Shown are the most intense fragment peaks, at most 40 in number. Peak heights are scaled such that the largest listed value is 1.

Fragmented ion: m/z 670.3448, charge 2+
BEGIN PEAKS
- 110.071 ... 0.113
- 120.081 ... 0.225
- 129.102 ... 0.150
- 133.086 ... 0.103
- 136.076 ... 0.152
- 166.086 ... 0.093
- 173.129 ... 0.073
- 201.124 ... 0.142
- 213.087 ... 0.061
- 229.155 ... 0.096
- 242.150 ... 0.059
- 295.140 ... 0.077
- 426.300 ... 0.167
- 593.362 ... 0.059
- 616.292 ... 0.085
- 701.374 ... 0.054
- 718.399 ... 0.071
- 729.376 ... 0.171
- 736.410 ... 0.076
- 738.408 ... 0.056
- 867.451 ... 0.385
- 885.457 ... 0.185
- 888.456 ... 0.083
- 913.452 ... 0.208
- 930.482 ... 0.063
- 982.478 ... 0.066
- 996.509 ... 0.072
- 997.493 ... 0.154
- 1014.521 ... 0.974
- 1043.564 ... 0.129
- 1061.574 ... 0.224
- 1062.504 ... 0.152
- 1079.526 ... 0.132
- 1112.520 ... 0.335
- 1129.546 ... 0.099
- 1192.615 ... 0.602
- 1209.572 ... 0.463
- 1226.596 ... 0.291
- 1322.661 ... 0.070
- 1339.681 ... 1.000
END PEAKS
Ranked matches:
1. IPDERLYRMF (confidence 99%)
Modified residues: none
Molecular formula: C61H94N16O16S
Theoretical neutral mass: 1338.6754 Da
Explained intensity: 55%
Bonds covered: 7 of 9
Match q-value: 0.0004
Protein match: Double-strand break repair protein MRE11 (MRE11, P49959)
Observed mass: 1338.675 Da
Stretches of unproven order: E4-R5, Y7-R8
Identified fragments:
* 120.08 = imm. F
* 136.08 = imm. Y
* 166.09 = y1
* 213.09 = internal-PD
* 616.29 = y4
* 729.38 = y5
* 996.51 = y7-H2O
* 997.49 = y7-NH3
* 1014.52 = y7
* 1043.56 = b8
* 1112.52 = y8-NH3
* 1129.55 = y8
* 1209.57 = y9-NH3
* 1226.60 = y9
* 1339.68 = precursor

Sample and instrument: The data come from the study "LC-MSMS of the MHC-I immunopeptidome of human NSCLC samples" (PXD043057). Organism: Homo sapiens. Recorded for this sample: material: lung tumor tissue; clinical group: non-small cell lung carcinoma; extract: MHC class I immunoprecipitation (W6/32), eluted peptides. Data were acquired on peptides that had not been treated with a protease. Data were collected on orbitrap.